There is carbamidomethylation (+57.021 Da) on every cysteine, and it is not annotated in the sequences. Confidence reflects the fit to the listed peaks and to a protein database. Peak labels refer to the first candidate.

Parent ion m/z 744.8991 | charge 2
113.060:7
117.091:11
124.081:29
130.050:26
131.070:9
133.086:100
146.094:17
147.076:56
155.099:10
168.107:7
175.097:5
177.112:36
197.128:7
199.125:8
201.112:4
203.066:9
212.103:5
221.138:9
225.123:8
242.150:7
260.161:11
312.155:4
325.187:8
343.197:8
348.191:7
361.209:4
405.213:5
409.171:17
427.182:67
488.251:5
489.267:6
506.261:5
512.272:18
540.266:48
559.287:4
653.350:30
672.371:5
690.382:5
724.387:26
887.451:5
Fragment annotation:
147.076 → y1 +Q
260.161 → y2 +L
361.209 → y3 +T
489.267 → y4 +Q
225.123 → b2 +[Gln->pyro-Glu]-QI
312.155 → b3 +S
427.182 → b4 +D
540.266 → b5 +L
653.350 → b6 +L
724.387 → b7 +A
887.451 → b8 +Y
130.050 → y1-NH3
242.150 → y2-H2O
343.197 → y3-H2O
409.171 → b4-H2O
197.128 → a2
512.272 → a5
203.066 → int(SD)
348.191 → int(LAY)
405.213 → int(YLQ)
506.261 → int(YLQT)
Top hit: [Gln->pyro-Glu]-QISDLLAYLQTLQ
Match probability: 0.99
Modifications: cyclisation to pyroglutamate on the N-terminus | Molecular formula: C68H109N15O22 | Theoretical neutral mass: 1487.7872 Da | Bond coverage: 11 of 12 | Taxon: Cupriavidus necator | Precursor neutral mass: 1487.784 Da | Stretches of unproven order: Q1-I2

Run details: The material is from Cupriavidus necator H16. Sample conditions: strain: H16 (DSM 428); genome: GCA_000009285.2; material: whole cells; setting: chemostat steady state; medium: minimal medium, ammonium limitation (fructose carbon source); dilution rate: 0.25 per hour. Digestion protease: trypsin. Precursors were fragmented using HCD; instrument: Q Exactive HF.